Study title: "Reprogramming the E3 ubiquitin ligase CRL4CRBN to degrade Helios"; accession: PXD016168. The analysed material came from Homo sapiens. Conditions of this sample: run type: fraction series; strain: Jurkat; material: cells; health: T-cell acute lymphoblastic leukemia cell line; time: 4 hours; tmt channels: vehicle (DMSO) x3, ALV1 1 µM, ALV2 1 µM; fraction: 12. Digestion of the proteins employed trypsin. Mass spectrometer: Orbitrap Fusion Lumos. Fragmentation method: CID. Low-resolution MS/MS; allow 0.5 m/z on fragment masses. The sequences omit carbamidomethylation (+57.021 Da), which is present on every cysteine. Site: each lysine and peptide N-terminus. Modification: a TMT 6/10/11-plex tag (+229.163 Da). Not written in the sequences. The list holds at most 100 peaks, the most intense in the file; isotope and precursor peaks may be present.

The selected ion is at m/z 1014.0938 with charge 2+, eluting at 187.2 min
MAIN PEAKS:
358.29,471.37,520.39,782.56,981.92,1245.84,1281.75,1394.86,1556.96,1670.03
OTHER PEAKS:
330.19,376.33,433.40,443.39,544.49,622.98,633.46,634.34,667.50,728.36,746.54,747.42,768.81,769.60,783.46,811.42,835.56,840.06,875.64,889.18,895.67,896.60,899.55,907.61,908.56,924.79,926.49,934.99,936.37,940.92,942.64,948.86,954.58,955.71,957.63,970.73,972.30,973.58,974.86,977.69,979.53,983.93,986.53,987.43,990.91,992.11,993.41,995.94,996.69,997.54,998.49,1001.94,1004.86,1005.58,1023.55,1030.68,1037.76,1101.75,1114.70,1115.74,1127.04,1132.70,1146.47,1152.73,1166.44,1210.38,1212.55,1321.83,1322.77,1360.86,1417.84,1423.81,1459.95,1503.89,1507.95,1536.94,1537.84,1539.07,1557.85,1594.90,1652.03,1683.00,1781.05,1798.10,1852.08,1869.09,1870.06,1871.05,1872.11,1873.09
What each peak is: 376.33 y1 +K; 433.40 y2 +G; 520.39 y3 +S; 633.46 y4 +L; 746.54 y5 +I; 875.64 y6 +E; 1132.70 y8 +QE; 1245.84 y9 +I; 1360.86 y10 +D; 1459.95 y11 +V; 1556.96 y12 +P; 1670.03 y13 +L; 835.56 y13(2+); 358.29 b1 +Q; 471.37 b2 +L; 667.50 b4 +PV; 782.56 b5 +D; 895.67 b6 +I; 1152.73 b8 +QE; 1281.75 b9 +E; 1394.86 b10 +I; 1507.95 b11 +L; 1594.90 b12 +S; 1114.70 y8-H2O; 1115.74 y8-NH3; 443.39 a2; 634.34 y4 M+1; 747.42 y5 M+1; 783.46 b5 M+1; 896.60 b6 M+1; 1557.85 y12 M+1
Potential peptides: {"QLPVDIQEEILSGK": "confident"}
Modified residues: only the fixed ones | Precursor mass error: +0.7 ppm | Bond coverage: 12 of 13 | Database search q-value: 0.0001 | Protein match: DNA polymerase iota (POLI, Q9UNA4) | Residues: 534-547 | Taxon: Homo sapiens | Measured neutral mass: 2026.173 Da | Order taken from the database: Q7-E8